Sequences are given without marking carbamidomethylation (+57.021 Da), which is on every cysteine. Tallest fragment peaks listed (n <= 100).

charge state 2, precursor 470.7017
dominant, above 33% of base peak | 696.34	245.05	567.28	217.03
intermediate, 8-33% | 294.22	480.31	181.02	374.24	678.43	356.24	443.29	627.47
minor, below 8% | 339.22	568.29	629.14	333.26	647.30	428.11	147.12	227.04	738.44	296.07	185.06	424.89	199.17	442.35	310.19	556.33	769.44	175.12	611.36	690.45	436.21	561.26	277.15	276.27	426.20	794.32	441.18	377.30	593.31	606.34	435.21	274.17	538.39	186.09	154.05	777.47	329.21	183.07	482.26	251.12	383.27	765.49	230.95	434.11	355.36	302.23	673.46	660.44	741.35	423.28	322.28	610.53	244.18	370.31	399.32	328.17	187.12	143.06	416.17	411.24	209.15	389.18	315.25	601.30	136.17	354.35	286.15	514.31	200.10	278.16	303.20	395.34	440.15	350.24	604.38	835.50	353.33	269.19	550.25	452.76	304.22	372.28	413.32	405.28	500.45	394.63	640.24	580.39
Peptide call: DEESGEFK
Confidence in the match: very strong, 99%
Formula: C39H57N9O18
Precursor mass error: +7.1 ppm
Intensity explained: 63%
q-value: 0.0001
Protein's organism: Leishmania donovani
Order taken from the database: D1-E2
Labelled peaks: 147.12 (y_1) | 217.03 (a_2) | 227.04 (b_2-H2O) | 245.05 (b_2) | 277.15 (y_2-NH3) | 294.22 (y_2) | 356.24 (b_3-H2O) | 374.24 (b_3) | 423.28 (y_3) | 443.29 (b_4-H2O) | 480.31 (y_4) | 567.28 (y_5) | 568.29 (y_5 13C) | 629.14 (b_6-H2O) | 647.30 (b_6) | 678.43 (y_6-H2O) | 696.34 (y_6) | 794.32 (b_7)

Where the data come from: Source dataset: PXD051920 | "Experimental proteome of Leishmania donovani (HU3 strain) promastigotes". Sample: Leishmania donovani. Mid-log promastigotes lysed in SDS/urea buffer; S-Trap trypsin digestion or short-run SDS-PAGE in-gel digestion with trypsin or chymotrypsin; C18 desalting; nanoLC (180 min gradient, C18) on LTQ-Orbitrap Velos Pro, top-20 DDA with dynamic exclusion. Recorded for this sample: strain: HU3; material: promastigote cells; time: mid-logarithmic growth phase; medium: RPMI with 10% fetal bovine serum and hemin. The protein sample was treated with trypsin for digestion. The instrument in this experiment was LTQ Orbitrap Velos. Fragment masses are of low resolution, good to about 0.5 m/z.